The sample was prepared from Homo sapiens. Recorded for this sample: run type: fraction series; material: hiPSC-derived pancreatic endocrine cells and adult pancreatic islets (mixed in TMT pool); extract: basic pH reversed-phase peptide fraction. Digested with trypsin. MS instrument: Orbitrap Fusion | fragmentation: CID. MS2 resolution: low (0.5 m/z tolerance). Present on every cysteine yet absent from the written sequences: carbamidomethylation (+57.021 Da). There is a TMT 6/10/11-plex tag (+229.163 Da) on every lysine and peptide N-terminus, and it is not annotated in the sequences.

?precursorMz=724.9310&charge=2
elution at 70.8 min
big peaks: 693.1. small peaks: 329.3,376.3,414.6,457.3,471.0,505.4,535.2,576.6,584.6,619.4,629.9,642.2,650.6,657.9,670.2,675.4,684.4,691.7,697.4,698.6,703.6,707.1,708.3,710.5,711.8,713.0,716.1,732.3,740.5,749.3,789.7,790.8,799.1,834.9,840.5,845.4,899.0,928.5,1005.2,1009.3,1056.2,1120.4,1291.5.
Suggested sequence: VQM[Oxidation]LLNEK
Confidence: probable
Mods: oxidation on M3 | Chemical formula: C58[13C]8H115N13[15N]2O18S | Error: +0.0 ppm | Bonds covered: 1 of 7 | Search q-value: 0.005 | Source protein: Multiple inositol polyphosphate phosphatase 1 (MINPP1, Q9UNW1) | Position in protein: 434-441 | Organism: Homo sapiens | Precursor neutral mass: 1447.847 Da
Fragment matches: precursor-H2O++ = 716.1 | a3 = 576.6 | y1 = 376.3